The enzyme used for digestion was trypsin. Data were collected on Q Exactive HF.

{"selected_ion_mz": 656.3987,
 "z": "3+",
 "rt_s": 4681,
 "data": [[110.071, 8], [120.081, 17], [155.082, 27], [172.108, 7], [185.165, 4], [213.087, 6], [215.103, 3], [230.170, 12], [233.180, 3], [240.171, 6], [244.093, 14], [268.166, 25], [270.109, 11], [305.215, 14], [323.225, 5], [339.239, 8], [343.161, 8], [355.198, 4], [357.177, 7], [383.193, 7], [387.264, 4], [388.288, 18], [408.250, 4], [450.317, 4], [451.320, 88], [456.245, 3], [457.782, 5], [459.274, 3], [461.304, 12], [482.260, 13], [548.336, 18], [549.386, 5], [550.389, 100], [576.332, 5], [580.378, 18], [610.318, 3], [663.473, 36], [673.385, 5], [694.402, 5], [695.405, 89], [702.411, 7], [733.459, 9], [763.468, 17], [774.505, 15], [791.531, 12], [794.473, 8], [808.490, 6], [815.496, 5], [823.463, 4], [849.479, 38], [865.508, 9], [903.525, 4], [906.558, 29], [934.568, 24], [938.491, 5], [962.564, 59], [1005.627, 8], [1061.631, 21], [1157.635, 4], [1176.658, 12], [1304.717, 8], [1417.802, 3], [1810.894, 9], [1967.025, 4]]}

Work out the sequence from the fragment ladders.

The precursor's neutral mass is 1966.174 Da, given m/z 656.3987 and charge 3+.

y ladder (C-terminus first), start = water + proton (19.018):
y1 451.320: +432.302 = K(+304.21)
y2 550.389: +99.069 = V
y3 663.473: +113.084 = L/I
y4 791.531: +128.058 = Q
y5 906.558: +115.027 = D
y6 1005.627: +99.069 = V
Step from the last y ion to MH+: 961.55 = an open gap

Reading the b ions from the N-terminus, with a proton (1.007) as the start:
b2 580.378: +579.371 = a gap that fits F + K(+304.21) (order open)
b3 695.405: +115.027 = D
b5 849.479: +154.074 = a gap that fits G + P (order open)
b6 962.564: +113.085 = L/I
b7 1061.631: +99.067 = V
b8 1176.658: +115.027 = D
b9 1304.717: +128.059 = Q
b10 1417.802: +113.085 = L/I
Interval from the last b ion to the full peptide (MH+ less H2O): 531.37 = a gap that fits K(+304.21) + V (order open)

Together the steps give [579.371]D[154.074]LVDQLVK[TMTpro], with each open stretch written as its mass. Each L may be isoleucine.

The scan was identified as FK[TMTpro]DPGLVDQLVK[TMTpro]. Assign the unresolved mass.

579.371 Da is FK[TMTpro], whose residues add up to 579.371.
154.074 Da is PG, whose residues add up to 154.074.
The peptide's calculated mass is 1966.175 Da.

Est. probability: 99%
Fragment annotation:
120.081: immonium F
155.082: PG internal
213.087: DP internal
215.103: VD internal
244.093: DQ internal
268.166: PGL internal
270.109: DPG internal
305.215: tag ion
343.161: VDQ internal
357.177: DQL internal
383.193: DPGL internal
451.320: y1
456.245: LVDQ internal
482.260: PGLVD internal
548.336: K[TMTpro]D internal
550.389: y2
580.378: b2
610.318: PGLVDQ internal
663.473: y3
695.405: b3
702.411: K[TMTpro]DPG internal
774.505: y4-NH3
791.531: y4
849.479: b5
906.558: y5
934.568: a6
962.564: b6
1005.627: y6
1061.631: b7
1176.658: b8
1304.717: b9
1417.802: b10